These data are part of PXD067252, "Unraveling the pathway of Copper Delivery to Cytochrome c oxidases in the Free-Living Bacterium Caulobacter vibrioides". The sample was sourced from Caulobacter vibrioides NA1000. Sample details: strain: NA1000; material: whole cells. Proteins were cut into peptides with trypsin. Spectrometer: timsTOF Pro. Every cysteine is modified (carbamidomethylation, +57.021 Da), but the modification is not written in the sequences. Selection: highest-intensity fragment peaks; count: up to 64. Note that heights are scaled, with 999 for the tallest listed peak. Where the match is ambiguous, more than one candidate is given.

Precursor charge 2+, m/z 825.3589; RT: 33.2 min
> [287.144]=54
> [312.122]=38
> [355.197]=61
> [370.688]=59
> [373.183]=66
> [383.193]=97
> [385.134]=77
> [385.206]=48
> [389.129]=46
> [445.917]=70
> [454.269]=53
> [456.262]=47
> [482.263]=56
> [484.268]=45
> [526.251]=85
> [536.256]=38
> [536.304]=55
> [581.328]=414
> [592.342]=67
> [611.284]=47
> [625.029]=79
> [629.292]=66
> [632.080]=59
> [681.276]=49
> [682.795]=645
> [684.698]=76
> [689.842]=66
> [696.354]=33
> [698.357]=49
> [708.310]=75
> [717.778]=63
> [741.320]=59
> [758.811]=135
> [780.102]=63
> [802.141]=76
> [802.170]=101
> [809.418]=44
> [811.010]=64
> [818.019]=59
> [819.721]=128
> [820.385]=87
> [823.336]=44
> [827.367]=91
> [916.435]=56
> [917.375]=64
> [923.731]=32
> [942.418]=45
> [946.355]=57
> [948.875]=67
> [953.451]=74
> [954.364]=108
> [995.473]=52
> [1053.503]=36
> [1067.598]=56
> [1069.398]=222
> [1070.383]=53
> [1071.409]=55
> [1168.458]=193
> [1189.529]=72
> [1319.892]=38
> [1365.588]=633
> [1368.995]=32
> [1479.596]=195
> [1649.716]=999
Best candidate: VAN[+0.9840]PVVDMDGDEMTR
Conf.: 98%
Next best: -
Elemental formula: C66H108N18O27S2 | Monoisotopic mass: 1648.7073 Da | Precursor error: -2.4 ppm | Intensity explained: 48% | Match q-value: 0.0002 | Protein's organism: Caulobacter vibrioides
Matched peaks: a4 = 355.197 | b4 = 383.193 | a5 = 454.269 | b5 = 482.263 | y4 = 536.256 | b6 = 581.328 | y12 2+ = 682.795 | b7 = 696.354 | y6 = 708.310 | y7 = 823.336 | b9 = 942.418 | y8 = 954.364 | y9 = 1069.398 | y10 = 1168.458 | y13 = 1479.596 | p = 1649.716